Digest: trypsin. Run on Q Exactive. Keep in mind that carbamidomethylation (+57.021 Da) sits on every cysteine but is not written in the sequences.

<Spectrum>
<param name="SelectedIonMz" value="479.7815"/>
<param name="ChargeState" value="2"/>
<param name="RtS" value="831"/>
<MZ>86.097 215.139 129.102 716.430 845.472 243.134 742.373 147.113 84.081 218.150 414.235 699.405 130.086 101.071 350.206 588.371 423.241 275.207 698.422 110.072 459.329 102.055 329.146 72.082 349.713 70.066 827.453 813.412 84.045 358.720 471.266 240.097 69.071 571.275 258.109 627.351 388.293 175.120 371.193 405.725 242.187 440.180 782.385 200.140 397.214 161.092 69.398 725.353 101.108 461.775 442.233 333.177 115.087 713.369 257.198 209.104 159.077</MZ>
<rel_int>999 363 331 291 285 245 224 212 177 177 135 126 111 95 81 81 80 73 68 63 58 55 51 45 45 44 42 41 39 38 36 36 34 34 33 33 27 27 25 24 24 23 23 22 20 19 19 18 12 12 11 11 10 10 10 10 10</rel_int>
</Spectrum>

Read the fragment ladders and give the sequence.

The precursor sits at m/z 479.7815 with charge 2+, so the neutral mass is 957.548 Da.

The y ladder begins at 19.018 (water plus a proton) and is read from the C-terminus:
y1 147.113: +128.095 = K
y2 275.207: +128.094 = K
y3 388.293: +113.086 = L/I
y4 459.329: +71.036 = A
y5 588.371: +129.042 = E
y6 716.430: +128.059 = Q
y7 845.472: +129.042 = E
Gap from the last y ion to MH+: 113.08 = L/I

b series from the N-terminal end, starting value H+ (1.007):
b2 243.134: +242.127 = a gap, perhaps E + L/I, or K + N
b3 371.193: +128.059 = Q
b5 571.275: +200.082 = a gap, perhaps A + E
Gap from the last b ion to MH+ - H2O: 369.27 = a gap of unknown composition

The match is the peptide IEQEALKK. Its calculated mass is 957.549 Da. These steps cannot tell L from I.

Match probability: 0.99
Peak identities:
* 84.045 = immonium E-H2O
* 84.081 = immonium K-NH3
* 86.097 = immonium L/I
* 101.071 = immonium Q
* 101.108 = immonium K
* 102.055 = immonium E
* 129.102 = y1-H2O
* 130.086 = y1-NH3
* 147.113 = y1
* 215.139 = a2
* 240.097 = internal EQ-H2O
* 242.187 = internal LK
* 243.134 = b2
* 257.198 = y2-H2O
* 258.109 = internal EQ
* 275.207 = y2
* 329.146 = internal QEA
* 349.713 = y6-H2O++
* 350.206 = y6-NH3++
* 358.720 = y6++
* 371.193 = b3
* 388.293 = y3
* 414.235 = y7-H2O++
* 423.241 = y7++
* 442.233 = internal QEAL
* 459.329 = y4
* 471.266 = precursor-NH3++
* 571.275 = b5
* 588.371 = y5
* 698.422 = y6-H2O
* 699.405 = y6-NH3
* 716.430 = y6
* 845.472 = y7
Likely also present: REVIEDAK, 2+, precursor 480.26. Ions: y2 218.150, y3 333.177, b5 627.351, b6 742.373, b7 813.412